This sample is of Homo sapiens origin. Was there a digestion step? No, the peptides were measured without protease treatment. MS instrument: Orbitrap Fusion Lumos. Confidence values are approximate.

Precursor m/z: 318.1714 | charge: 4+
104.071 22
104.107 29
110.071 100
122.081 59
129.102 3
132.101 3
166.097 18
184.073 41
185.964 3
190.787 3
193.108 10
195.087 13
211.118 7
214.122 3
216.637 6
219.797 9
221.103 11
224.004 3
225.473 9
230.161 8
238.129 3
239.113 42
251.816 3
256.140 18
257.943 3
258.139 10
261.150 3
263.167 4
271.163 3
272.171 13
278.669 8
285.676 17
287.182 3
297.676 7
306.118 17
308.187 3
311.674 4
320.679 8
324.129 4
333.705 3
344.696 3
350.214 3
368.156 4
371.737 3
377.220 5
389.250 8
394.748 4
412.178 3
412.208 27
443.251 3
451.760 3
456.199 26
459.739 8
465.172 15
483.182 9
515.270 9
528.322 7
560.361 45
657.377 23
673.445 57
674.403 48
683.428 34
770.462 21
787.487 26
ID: HTEDNKRRTL - high, 99%
Modifications: none; Intensity explained: 34%; Bonds covered: 6 of 9; From protein: Nuclear transcription factor Y subunit gamma (NFYC, Q13952); Location: 87-96; Species: Homo sapiens; Order not shown by the fragments: H1-T2, K6-R7, R8-T9
Fragment matches:
110.071  H immonium
132.101  y1
211.118  a2
221.103  b2-H2O
239.113  b2
263.167  y6(3+)
368.156  b3
389.250  y3
443.251  y7-NH3(2+)
451.760  y7(2+)
465.172  b4-H2O
483.182  b4
528.322  y4-NH3
673.445  y5
770.462  y6-NH3
787.487  y6